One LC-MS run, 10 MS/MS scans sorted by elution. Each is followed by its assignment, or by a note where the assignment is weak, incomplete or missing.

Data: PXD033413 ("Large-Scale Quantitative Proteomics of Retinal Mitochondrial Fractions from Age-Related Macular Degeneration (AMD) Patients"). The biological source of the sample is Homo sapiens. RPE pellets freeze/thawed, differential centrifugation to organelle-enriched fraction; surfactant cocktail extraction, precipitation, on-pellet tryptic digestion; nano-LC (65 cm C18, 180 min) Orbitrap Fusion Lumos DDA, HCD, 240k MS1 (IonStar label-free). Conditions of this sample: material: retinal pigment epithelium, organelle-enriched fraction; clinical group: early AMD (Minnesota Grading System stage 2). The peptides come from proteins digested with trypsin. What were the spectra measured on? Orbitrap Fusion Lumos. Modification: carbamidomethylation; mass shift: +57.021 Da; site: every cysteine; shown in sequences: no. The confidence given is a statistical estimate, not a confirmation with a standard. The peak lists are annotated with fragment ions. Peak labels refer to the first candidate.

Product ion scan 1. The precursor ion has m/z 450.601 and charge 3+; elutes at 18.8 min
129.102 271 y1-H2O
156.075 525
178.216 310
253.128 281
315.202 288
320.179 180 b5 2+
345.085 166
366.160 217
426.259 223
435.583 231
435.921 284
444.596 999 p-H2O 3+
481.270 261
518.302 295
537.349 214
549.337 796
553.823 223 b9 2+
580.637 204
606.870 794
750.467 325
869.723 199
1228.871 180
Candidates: {"KERQPIKPEPK": "45%"}

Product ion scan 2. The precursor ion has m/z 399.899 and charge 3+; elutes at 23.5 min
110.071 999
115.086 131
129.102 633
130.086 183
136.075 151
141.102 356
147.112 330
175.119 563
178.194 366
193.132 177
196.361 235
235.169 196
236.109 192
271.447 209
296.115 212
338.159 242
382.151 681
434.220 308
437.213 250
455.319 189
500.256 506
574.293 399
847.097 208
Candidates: unknown

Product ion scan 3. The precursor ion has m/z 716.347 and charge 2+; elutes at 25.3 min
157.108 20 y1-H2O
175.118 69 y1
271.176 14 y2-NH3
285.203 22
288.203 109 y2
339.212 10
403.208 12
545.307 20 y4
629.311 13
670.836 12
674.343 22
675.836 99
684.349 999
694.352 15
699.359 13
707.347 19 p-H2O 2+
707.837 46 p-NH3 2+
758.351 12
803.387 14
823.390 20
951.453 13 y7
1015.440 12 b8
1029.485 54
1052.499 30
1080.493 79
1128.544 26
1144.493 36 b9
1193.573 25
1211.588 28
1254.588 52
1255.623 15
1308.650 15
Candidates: {"ETLHEYNQELR": "80%"}

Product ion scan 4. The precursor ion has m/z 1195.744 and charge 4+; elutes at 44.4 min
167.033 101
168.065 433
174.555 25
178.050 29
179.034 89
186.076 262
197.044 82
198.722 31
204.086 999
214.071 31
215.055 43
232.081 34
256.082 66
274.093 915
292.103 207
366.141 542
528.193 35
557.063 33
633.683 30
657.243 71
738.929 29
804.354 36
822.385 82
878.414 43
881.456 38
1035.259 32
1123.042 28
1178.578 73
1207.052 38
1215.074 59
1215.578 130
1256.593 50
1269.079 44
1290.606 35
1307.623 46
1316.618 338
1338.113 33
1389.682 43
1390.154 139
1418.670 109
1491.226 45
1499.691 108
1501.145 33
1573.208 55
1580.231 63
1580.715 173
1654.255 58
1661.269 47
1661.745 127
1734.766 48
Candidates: not identified

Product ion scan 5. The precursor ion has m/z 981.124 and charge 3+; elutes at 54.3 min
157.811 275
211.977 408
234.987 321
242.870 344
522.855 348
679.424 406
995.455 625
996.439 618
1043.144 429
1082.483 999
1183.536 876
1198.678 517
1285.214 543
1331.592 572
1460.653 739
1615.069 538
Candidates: not identified

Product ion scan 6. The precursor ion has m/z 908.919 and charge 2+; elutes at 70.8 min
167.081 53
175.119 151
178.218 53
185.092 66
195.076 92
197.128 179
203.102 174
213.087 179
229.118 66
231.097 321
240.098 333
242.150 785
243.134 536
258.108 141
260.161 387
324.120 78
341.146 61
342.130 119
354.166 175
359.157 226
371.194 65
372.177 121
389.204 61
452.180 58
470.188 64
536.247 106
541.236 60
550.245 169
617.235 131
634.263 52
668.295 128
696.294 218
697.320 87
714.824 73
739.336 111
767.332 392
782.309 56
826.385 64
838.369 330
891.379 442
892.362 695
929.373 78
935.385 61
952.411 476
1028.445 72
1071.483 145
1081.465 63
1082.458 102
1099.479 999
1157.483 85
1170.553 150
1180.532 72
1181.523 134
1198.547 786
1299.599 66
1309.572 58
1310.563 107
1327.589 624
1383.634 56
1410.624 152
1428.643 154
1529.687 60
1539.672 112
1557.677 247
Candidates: no confident match

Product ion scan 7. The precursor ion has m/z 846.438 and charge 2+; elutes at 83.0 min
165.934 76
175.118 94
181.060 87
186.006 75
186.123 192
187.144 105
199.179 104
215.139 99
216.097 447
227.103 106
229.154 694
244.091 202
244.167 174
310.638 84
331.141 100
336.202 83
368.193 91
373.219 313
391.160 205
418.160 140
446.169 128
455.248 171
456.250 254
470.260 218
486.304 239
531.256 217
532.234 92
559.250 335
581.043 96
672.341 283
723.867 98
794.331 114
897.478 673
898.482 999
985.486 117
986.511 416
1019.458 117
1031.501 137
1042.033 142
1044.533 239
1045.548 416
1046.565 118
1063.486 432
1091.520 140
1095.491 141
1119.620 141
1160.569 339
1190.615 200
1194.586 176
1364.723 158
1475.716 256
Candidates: no reliable match

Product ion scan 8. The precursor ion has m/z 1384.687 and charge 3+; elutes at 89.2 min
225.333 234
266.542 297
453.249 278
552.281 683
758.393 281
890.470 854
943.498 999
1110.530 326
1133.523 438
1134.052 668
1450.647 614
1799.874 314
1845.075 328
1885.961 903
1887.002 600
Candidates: no reliable match

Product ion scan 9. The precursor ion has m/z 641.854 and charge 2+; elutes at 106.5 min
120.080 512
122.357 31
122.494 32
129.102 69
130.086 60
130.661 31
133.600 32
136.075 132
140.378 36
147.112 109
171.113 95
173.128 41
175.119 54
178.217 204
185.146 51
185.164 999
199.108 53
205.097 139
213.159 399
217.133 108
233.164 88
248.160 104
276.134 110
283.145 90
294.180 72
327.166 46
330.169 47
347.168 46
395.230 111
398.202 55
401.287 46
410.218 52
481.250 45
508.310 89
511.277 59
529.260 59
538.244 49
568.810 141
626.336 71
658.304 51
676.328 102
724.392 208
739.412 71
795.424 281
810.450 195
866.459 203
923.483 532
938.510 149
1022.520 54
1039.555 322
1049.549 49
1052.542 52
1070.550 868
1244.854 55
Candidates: no confident match

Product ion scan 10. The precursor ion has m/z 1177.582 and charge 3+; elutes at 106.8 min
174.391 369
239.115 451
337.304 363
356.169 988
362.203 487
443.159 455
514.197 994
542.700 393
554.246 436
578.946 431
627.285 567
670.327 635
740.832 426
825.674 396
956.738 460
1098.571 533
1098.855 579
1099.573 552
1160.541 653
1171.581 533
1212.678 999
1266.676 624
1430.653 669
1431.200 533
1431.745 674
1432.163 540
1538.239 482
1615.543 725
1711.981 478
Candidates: unassigned